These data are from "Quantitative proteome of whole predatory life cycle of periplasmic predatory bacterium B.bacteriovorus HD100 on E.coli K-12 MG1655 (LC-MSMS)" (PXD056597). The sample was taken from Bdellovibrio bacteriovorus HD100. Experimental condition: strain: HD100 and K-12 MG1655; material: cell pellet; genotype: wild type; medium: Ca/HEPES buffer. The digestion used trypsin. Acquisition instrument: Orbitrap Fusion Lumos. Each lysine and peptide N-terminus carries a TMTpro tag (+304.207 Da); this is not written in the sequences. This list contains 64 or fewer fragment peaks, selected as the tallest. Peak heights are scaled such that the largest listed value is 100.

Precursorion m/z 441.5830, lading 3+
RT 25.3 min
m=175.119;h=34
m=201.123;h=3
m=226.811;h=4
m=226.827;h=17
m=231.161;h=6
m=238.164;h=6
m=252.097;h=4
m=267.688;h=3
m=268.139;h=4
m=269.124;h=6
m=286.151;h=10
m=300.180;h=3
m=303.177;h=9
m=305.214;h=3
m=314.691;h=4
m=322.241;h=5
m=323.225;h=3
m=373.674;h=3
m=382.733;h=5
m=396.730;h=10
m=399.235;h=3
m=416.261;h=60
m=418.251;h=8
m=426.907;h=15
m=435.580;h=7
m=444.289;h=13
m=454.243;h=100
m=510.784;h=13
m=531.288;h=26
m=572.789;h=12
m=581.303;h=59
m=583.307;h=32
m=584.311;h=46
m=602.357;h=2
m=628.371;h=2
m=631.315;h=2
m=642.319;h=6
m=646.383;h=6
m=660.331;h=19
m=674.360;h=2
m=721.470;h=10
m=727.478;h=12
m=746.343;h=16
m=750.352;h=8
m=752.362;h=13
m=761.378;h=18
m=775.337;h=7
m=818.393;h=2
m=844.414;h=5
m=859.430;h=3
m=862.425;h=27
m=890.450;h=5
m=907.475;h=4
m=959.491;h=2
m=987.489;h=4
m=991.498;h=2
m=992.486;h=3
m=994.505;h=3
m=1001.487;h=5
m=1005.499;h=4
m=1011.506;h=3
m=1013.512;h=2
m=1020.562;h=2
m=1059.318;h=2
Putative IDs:
- RTTEDIQR	0.99
Intensity explained: 51% | Bond coverage: 7 of 7 | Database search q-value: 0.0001
Matched peaks:
mz,ion
175.119,y1
231.161,b1^2
286.151,y2-17
303.177,y2
305.214,tag ion
396.730,b4^2
399.235,y3-17
416.261,y3
435.580,precursor-18^3
454.243,b5^2
510.784,b6^2
531.288,y4
642.319,y5-18
646.383,b3-17
660.331,y5
761.378,y6
844.414,y7-18
862.425,y7
890.450,b5-17
907.475,b5
1020.562,b6